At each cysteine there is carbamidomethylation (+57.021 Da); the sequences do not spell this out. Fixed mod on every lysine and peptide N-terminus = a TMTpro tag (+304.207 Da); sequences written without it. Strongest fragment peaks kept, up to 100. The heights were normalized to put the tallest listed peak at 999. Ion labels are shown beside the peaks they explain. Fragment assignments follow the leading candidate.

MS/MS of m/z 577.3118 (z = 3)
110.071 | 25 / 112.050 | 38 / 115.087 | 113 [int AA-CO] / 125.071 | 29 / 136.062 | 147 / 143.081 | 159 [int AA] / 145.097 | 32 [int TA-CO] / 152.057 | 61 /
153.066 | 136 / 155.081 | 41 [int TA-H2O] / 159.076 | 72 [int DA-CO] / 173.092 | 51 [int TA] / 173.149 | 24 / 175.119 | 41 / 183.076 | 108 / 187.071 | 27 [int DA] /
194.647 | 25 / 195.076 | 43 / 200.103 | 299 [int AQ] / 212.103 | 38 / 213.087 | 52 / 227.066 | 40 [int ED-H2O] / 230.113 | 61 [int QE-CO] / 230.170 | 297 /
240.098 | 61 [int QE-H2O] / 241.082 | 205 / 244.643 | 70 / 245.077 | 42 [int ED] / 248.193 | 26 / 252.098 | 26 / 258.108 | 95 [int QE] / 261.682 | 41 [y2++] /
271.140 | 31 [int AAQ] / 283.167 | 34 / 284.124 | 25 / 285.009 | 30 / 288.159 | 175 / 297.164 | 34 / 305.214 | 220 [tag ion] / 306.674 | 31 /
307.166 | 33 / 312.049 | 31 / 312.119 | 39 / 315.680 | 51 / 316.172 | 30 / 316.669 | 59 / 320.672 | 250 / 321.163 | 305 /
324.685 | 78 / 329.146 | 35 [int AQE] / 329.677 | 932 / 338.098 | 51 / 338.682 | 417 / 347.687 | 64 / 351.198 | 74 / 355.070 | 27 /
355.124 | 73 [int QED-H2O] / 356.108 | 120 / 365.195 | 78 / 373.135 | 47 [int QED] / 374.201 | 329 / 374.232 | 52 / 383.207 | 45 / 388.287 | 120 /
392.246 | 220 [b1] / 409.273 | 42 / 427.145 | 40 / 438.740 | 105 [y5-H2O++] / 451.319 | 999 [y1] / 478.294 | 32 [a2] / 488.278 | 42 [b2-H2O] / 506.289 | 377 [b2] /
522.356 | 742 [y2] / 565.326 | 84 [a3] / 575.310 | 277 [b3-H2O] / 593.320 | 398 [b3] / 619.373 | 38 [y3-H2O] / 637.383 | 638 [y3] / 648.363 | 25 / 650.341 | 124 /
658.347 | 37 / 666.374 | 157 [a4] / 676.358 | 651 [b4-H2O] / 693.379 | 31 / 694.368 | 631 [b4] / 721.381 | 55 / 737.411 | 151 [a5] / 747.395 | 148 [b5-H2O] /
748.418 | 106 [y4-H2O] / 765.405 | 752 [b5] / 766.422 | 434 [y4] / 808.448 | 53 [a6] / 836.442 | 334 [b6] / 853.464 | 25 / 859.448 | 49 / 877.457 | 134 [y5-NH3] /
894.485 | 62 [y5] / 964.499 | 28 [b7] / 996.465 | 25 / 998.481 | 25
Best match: SNSTAAQEDAK
Reliability: 0.99
Elemental formula: C59[13C]14H122N16[15N]4O27
Backbone bonds with an ion: 10 of 10
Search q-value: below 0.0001
Stretches of unproven order: none

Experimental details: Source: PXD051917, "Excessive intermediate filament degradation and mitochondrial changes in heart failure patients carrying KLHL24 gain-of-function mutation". The sample was sourced from Homo sapiens. enzyme=trypsin. Setup: Orbitrap Exploris 480, HCD.